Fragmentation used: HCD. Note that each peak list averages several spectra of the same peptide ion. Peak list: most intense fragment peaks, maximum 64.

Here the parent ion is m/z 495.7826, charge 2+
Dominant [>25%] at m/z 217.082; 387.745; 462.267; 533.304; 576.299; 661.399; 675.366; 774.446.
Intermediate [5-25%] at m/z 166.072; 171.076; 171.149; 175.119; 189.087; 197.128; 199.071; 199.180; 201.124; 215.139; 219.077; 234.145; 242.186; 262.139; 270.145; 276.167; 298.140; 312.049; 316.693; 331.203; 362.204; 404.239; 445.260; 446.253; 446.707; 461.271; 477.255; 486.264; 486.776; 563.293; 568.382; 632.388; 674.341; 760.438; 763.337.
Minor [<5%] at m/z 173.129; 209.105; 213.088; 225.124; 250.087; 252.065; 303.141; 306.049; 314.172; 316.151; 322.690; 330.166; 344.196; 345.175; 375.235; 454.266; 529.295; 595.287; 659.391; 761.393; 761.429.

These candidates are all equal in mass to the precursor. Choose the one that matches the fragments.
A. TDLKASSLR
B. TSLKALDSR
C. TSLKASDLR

Chosen: A (TDLKASSLR). The number of matched b and y ions is 11 for A, 3 for B and 3 for C.

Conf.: 99%
Fragment ions:
mz,ion
533.30,y5
661.40,y6
387.75,y7++
217.08,b2
462.27,y4
189.09,a2
331.20,y6++
175.12,y1
199.07,b2-H2O
242.19,int LK
201.12,int SL
486.78,prec-H2O++
445.26,y8++
322.69,y6-NH3++
173.13,int SL-CO
330.17,b3
375.24,y3
529.30,b5